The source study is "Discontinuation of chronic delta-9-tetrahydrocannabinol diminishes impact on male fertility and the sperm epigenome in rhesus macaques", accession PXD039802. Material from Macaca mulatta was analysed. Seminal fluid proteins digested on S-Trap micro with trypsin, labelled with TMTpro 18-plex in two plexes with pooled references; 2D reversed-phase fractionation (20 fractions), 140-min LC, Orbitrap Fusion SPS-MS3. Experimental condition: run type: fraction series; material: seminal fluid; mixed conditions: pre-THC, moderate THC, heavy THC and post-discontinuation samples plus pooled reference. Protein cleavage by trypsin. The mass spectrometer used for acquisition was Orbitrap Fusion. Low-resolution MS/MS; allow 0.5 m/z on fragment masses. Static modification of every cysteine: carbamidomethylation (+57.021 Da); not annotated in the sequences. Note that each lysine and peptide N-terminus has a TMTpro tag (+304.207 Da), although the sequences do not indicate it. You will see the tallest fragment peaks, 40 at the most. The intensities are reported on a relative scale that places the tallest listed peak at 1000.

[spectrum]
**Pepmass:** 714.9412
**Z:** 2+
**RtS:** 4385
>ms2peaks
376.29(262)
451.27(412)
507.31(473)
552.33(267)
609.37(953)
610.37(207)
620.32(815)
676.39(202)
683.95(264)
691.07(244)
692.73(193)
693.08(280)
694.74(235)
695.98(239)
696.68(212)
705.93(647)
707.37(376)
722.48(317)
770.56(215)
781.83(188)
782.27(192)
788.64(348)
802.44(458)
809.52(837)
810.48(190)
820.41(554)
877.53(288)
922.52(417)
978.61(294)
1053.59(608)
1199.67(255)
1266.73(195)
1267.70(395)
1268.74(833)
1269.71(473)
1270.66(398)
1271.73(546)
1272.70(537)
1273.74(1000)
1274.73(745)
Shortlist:
- AMLSLGTK 0.99
Modifications: only the fixed ones
Theoretical neutral mass: 1427.8667 Da
Error: +0.8 ppm
Intensity explained: 51%
Cleavages seen: 7 of 7
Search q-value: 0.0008
Precursor neutral mass: 1427.868 Da
Cleavage: one end was not made by the enzyme
Order taken from the database: none
Ion assignments:
376.29 → b1
451.27 → y1
507.31 → b2
552.33 → y2
609.37 → y3
610.37 → y3 13C
620.32 → b3
705.93 → p-H2O^2+
707.37 → b4
722.48 → y4
802.44 → b5-H2O
809.52 → y5
810.48 → y5 13C
820.41 → b5
877.53 → b6
922.52 → y6
978.61 → b7
1053.59 → y7